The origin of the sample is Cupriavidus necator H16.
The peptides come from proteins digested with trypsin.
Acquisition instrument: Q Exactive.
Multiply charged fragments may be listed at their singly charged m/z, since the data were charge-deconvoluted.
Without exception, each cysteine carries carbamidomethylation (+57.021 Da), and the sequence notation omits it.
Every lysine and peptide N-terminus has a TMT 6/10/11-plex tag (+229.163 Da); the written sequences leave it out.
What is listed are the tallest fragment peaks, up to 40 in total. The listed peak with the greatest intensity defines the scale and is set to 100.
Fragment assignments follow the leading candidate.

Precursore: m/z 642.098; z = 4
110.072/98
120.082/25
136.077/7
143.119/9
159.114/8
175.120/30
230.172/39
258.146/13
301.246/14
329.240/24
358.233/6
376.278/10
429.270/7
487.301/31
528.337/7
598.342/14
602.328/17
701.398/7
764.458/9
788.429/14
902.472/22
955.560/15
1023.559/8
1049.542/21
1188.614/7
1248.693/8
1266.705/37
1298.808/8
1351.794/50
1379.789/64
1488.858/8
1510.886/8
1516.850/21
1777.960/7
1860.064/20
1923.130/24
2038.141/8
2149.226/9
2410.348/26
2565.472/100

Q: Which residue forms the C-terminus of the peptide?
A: Arginine, symbol R.

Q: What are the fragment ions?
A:
H immonium: 110.07
F immonium: 120.08
y1: 175.12
cleaved tag: 230.17
internal AVS: 258.15
a1: 301.25
b1: 329.24
y5: 487.30
b4: 598.34
y6: 602.33
y7: 701.40
y8: 788.43
y9: 902.47
y10: 1049.54
b11-18: 1248.69
b11: 1266.71
a12: 1351.79
b12: 1379.79
a13: 1488.86
b13: 1516.85
b15: 1777.96

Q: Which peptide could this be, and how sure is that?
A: VPGDGTRPAVSLHFNSVDGAALR, probability 99%

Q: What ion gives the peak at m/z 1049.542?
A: The peak at m/z 1049.542 is y10: the last 10 residues (FNSVDGAALR), charge 1+.

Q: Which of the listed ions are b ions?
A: b1, b4, b11, b12, b13 and b15.